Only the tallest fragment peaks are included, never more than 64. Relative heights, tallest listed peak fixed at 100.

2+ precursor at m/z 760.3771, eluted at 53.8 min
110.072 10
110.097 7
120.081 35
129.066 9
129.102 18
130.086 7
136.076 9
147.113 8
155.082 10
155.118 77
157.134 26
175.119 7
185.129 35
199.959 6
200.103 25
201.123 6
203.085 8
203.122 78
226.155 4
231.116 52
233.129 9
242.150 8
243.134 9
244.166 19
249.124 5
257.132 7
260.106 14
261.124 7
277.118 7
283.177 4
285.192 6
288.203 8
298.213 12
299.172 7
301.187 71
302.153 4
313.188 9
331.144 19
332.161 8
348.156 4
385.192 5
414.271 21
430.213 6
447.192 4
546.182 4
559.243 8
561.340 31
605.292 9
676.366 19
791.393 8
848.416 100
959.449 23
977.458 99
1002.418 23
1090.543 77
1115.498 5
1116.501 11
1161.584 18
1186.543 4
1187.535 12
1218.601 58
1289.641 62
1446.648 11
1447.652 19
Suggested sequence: VMAGALEGDDFIGPK
Reliability: 0.99
Modified residues: none | Chemical formula: C67H106N16O22S | Calculated monoisotopic mass: 1518.7388 Da | Mass error: +0.5 ppm | Share of listed intensity explained: 76% | Source protein: Actin, putative (G4LW08) | Protein positions: 47-61 | Organism: Schistosoma mansoni | Observed mass: 1518.740 Da
Peak labels:
y(8)+ 848.416
y(9)+ 977.458
a(2)+ 203.122
y(10)+ 1090.543
y(3)+ 301.187
y(13)+ 1289.641
y(12)+ 1218.601
b(2)+ 231.116
imm. F 120.081
AL internal 185.129
y(5)+ 561.340
AL-CO internal 157.134
AGA internal 200.103
y(9)-H2O+ 959.449
y(4)+ 414.271
MAGA internal 331.144
y(6)+ 676.366
y(2)+ 244.166
y(1)-H2O+ 129.102
y(11)+ 1161.584
MAG internal 260.106
GP internal 155.082
AG internal 129.066
AGAL internal 313.188
LE internal 243.134
y(1)+ 147.113
GAL internal 242.150
MA internal 203.085
y(7)+ 791.393
y(1)-NH3+ 130.086
b(5)+ 430.213
y(2)-H2O+ 226.155
y(3)-H2O+ 283.177
b(3)+ 302.153

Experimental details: Species of origin: Schistosoma mansoni. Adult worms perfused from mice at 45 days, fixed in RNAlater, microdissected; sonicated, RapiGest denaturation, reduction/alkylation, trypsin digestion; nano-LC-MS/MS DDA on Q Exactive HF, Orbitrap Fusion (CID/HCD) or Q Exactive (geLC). Experimental condition: material: esophageal fragment; time: adult, 45 days after mouse infection. The protease used was trypsin.